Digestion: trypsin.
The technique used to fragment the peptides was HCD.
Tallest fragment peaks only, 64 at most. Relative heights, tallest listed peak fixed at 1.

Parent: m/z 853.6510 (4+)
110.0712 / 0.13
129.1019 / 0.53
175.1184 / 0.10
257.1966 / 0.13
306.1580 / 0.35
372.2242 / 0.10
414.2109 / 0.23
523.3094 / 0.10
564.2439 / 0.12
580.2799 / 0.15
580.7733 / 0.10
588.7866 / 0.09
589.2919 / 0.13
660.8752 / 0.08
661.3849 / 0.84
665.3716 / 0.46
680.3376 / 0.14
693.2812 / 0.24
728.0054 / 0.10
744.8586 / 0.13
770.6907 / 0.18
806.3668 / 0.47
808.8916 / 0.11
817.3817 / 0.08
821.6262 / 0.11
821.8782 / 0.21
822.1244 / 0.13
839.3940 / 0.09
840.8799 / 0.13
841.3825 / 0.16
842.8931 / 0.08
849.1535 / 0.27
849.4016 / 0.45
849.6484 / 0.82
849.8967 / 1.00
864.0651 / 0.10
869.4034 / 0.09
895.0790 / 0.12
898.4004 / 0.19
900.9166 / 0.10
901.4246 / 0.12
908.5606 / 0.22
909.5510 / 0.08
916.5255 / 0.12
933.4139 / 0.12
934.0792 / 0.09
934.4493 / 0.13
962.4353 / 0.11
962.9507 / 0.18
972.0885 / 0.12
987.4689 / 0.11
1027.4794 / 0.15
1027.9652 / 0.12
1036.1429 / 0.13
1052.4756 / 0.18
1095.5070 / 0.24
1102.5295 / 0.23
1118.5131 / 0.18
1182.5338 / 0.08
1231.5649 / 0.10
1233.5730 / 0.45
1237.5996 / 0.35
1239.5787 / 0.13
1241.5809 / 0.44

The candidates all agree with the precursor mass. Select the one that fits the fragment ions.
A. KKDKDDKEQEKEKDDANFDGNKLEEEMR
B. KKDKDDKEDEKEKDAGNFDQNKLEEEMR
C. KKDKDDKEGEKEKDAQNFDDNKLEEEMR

Option B: KKDKDDKEDEKEKDAGNFDQNKLEEEMR.

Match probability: 99%
Fragment matches: 129.1019 -> b2(2+), 175.1184 -> y1, 257.1966 -> b2, 306.1580 -> y2, 372.2242 -> b3, 564.2439 -> y4, 580.2799 -> y9-NH3(2+), 588.7866 -> y9(2+), 589.2919 -> y9(2+)+i, 680.3376 -> b11(2+), 693.2812 -> y5, 744.8586 -> b12(2+), 770.6907 -> y19(3+), 806.3668 -> y6, 808.8916 -> b13(2+), 821.6262 -> y27(4+), 821.8782 -> y27(4+)+i, 822.1244 -> y27(4+)+2i, 840.8799 -> y14(2+), 841.3825 -> y14(2+)+i, 849.1535 -> parent-H2O(4+), 849.4016 -> parent-NH3(4+), 849.6484 -> parent-NH3(4+)+i, 849.8967 -> parent-NH3(4+)+2i, 869.4034 -> b22(3+), 898.4004 -> y15(2+), 934.4493 -> y7, 962.4353 -> y16(2+), 987.4689 -> b17(2+), 1036.1429 -> b26(3+), 1052.4756 -> y26(3+), 1102.5295 -> b9, 1118.5131 -> b19(2+), 1182.5338 -> b20(2+), 1231.5649 -> b10, 1239.5787 -> b21(2+)